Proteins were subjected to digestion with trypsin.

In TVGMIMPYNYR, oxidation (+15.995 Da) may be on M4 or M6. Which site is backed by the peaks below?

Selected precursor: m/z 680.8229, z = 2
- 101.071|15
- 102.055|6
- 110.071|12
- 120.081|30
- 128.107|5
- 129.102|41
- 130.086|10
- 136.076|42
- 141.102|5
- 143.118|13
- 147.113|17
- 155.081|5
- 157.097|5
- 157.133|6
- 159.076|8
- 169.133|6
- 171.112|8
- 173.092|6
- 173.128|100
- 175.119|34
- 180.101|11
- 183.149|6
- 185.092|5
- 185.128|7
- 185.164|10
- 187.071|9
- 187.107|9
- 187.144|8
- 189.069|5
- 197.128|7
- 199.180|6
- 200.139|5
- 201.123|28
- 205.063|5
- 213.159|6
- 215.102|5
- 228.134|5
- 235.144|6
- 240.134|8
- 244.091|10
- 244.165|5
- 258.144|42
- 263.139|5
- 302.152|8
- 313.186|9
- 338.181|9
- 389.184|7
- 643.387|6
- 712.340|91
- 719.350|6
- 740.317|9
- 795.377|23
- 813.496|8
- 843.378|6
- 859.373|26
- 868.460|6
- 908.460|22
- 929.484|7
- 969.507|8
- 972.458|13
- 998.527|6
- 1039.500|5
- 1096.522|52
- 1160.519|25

The peptide is TVGMIM[Oxidation]PYNYR, with the modification on M6. The evidence from b(4) at 389.184, y(6) at 859.373 and y(7) at 972.458 fits M6 and not M4.

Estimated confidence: 99%
Fragment assignments: y(1) (175.119); y(2) (338.181); y(5) (712.340); y(6) (859.373); y(7) (972.458); y(9) (1160.519); b(2) (201.123); b(3) (258.144); b(4) (389.184); y(6)-CH4SO (795.377); y(7)-CH4SO (908.460); y(8)-CH4SO (1039.500); y(9)-CH4SO (1096.522); b(3)-H2O (240.134); a(2) (173.128); int(VG-CO) (129.102); int(VG) (157.097); int(GM) (189.069); int(GMI) (302.152); immonium Y (136.076)